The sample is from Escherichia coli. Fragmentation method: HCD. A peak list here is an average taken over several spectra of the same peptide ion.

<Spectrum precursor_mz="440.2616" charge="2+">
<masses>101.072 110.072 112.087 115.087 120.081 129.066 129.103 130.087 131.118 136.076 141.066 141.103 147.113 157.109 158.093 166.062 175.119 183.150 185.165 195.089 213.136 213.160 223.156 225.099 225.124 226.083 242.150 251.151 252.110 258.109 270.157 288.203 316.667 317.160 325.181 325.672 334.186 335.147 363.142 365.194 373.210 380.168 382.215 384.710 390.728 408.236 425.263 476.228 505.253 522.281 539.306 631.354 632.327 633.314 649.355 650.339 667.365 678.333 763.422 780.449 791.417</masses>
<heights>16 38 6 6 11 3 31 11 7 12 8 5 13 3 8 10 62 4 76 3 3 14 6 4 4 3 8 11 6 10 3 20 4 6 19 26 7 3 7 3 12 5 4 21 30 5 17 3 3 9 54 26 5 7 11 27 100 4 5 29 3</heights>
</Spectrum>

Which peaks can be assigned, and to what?
immonium Q = 101.072, immonium H = 110.072, immonium R-NH3 = 112.087, y1-H2O+ = 157.109, y1-NH3+ = 158.093, y1+ = 175.119, a2+ = 185.165, b2+ = 213.160, internal-HL-CO = 223.156, internal-LQ = 242.150, internal-HL = 251.151, internal-NH = 252.110, y4++ = 270.157, y2+ = 288.203, y5-NH3++ = 325.672, y5++ = 334.186, internal-NHL = 365.194, internal-QNH = 380.168, y6-NH3++ = 382.215, y6++ = 390.728, y3-NH3+ = 408.236, y3+ = 425.263, y4-NH3+ = 522.281, y4+ = 539.306, y5-NH3+ = 650.339, y5+ = 667.365, y6-NH3+ = 763.422, y6+ = 780.449

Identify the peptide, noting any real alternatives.
VLQNHLR
Match confidence: confident